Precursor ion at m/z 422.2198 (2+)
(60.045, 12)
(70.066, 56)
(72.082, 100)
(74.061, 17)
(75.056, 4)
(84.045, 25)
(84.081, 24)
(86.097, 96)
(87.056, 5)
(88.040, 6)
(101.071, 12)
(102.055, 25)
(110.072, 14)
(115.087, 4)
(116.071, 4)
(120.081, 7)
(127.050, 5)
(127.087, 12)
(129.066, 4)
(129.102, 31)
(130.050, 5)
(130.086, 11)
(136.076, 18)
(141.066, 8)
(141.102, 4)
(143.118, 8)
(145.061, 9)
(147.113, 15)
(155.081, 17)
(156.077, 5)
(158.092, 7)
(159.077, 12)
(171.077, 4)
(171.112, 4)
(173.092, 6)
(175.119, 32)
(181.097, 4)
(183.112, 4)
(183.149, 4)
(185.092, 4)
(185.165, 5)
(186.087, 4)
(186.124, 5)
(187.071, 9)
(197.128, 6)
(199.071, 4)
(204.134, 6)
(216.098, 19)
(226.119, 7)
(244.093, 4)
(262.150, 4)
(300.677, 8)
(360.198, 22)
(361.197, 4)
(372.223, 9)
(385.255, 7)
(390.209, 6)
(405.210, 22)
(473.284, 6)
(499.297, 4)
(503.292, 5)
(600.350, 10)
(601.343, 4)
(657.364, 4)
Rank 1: GEGPLQSR [almost certain]
Elemental formula: C34H58N12O13 | Mass error: +0.5 ppm | Protein's organism: Danio rerio | Measured neutral mass: 842.425 Da | Order not shown by the fragments: G1-E2
Fragment matches: 60.045 (S immonium), 70.066 (P immonium), 84.045 (E-H2O immonium), 86.097 (L/I immonium), 101.071 (Q immonium), 102.055 (E immonium), 158.092 (y1-NH3), 159.077 (a2), 175.119 (y1), 187.071 (b2), 216.098 (a3), 244.093 (b3), 262.150 (y2), 300.677 (y5++), 390.209 (y3), 503.292 (y4), 600.350 (y5), 657.364 (y6)

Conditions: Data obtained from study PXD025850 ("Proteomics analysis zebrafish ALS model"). Derived from Danio rerio. The sample: material: whole larvae; time: 6 days post fertilization. Proteins were subjected to digestion with trypsin. What were the spectra measured on? Q Exactive.